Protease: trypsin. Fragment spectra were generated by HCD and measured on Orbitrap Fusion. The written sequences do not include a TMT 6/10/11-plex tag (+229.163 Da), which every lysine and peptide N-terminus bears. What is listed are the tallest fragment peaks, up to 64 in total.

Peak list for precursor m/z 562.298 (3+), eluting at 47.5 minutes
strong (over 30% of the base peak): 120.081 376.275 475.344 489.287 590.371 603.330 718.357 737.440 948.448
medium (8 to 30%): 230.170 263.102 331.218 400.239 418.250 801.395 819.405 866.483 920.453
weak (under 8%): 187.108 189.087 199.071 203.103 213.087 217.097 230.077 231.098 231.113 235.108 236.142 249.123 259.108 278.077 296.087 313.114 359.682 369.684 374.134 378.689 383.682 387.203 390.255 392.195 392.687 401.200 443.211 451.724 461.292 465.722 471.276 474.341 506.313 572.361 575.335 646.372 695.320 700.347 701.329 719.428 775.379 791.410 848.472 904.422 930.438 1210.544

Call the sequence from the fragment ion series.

Precursor (3+) at m/z 562.298: neutral mass 1683.872 Da.

y series | from C-terminus | start H2O + H+ (19.018):
y1 376.275: +357.257 = K(+229.16)
y2 475.344: +99.069 = V
y3 590.371: +115.027 = D
y4 737.440: +147.069 = F
y5 866.483: +129.043 = E
The last y ion falls 818.40 short of MH+, which corresponds to residues not identified by this step

b series read N-terminus first; origin at a proton (1.007):
b1 331.218: +330.211 = T with the terminal +229.16
b2 418.250: +87.032 = S
b3 489.287: +71.037 = A
b4 603.330: +114.043 = N
b5 718.357: +115.027 = D
b6 819.405: +101.048 = T
b7 948.448: +129.043 = E
b9 1210.544: +262.096 = a mass that would fit D + F, or M + M
Step from the final b ion to the whole peptide (MH+ - H2O): 456.32 = a mass that would fit K(+229.16) + V

The match is TSANDTEFDVK (calculated mass 1683.872 Da).

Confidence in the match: secure, 99%
Fragment matches: 120.08 [imm. F]; 203.10 [internal TE-CO]; 213.09 [internal TE-H2O]; 230.08 [internal ND]; 230.17 [tag ion]; 231.10 [internal TE]; 235.11 [internal FD-CO]; 263.10 [internal FD]; 331.22 [b1]; 376.28 [y1]; 390.26 [a2]; 400.24 [b2-H2O]; 418.25 [b2]; 461.29 [a3]; 471.28 [b3-H2O]; 475.34 [y2]; 489.29 [b3]; 572.36 [y3-H2O]; 575.34 [a4]; 590.37 [y3]; 603.33 [b4]; 700.35 [b5-H2O]; 701.33 [b5-NH3]; 718.36 [b5]; 719.43 [y4-H2O]; 737.44 [y4]; 791.41 [a6]; 801.40 [b6-H2O]; 819.41 [b6]; 848.47 [y5-H2O]; 866.48 [y5]; 920.45 [a7]; 930.44 [b7-H2O]; 948.45 [b7]; 1210.54 [b9]